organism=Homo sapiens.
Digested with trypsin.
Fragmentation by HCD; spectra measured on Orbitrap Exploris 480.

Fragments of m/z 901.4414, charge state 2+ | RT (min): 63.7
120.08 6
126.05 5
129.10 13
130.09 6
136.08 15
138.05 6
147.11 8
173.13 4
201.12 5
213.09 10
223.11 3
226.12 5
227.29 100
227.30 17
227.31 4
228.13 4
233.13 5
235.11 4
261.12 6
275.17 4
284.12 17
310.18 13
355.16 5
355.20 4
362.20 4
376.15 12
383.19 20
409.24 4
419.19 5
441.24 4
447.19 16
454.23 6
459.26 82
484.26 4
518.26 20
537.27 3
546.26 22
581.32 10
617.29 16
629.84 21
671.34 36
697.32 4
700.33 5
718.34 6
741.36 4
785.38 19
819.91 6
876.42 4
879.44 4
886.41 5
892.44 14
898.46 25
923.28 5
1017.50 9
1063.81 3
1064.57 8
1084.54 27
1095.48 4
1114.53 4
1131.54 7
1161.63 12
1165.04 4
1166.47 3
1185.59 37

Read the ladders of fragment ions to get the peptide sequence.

The neutral mass of the precursor (m/z 901.4414, 2+) is 1800.868 Da.

Series: y; read from: C-terminus; start: water plus a proton (19.018):
y1 147.11: +128.09 = K
y2 275.17: +128.06 = Q
y3 362.20: +87.03 = S
y4 459.26: +97.06 = P
y6 671.34: +212.08 = a gap that may be D + P (this step gives no order)
y7 785.38: +114.04 = N
y8 898.46: +113.08 = L/I
y9 1084.54: +186.08 = W
y10 1185.59: +101.05 = T
Remainder from the last y ion to MH+: 616.29 = a gap, left open

b series, N-terminal residue first, counted from a proton (1.007):
b2 261.12: +260.11 = a gap that may be L/I + M(+15.99), or P + Y (this step gives no order)
b3 376.15: +115.03 = D
b4 447.19: +71.04 = A
b5 546.26: +99.07 = V
b6 617.29: +71.03 = A
b7 718.34: +101.05 = T
b9 1017.50: +299.16 = a gap that may be L/I + W (this step gives no order)
b10 1131.54: +114.04 = N

These steps get as far as <260.11>DAVATWLN<212.08>PSQK, leaving the gaps open. Leu and Ile weigh the same, so both are written L.

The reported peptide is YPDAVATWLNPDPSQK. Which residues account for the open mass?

- YP: calculated 260.116, observed 260.11
- PD: calculated 212.080, observed 212.08
The whole peptide comes to 1800.868 Da, against 1800.868 measured.

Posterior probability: 99%
Peak identities: 147.11 (y1), 275.17 (y2), 362.20 (y3), 459.26 (y4), 671.34 (y6), 785.38 (y7), 898.46 (y8), 1084.54 (y9), 1185.59 (y10), 819.91 (y15^2), 261.12 (b2), 376.15 (b3), 447.19 (b4), 546.26 (b5), 617.29 (b6), 718.34 (b7), 1017.50 (b9), 1131.54 (b10), 129.10 (y1-H2O), 130.09 (y1-NH3), 441.24 (y4-H2O), 700.33 (b7-H2O), 886.41 (b8-H2O), 1114.53 (b10-NH3), 233.13 (a2), 419.19 (a4), 518.26 (a5), 892.44 (precursor-H2O^2), 213.09 (int(PD)), 228.13 (int(LN)), 284.12 (int(PDA)), 383.19 (int(PDAV)), 454.23 (int(PDAVA)), 136.08 (immonium Y)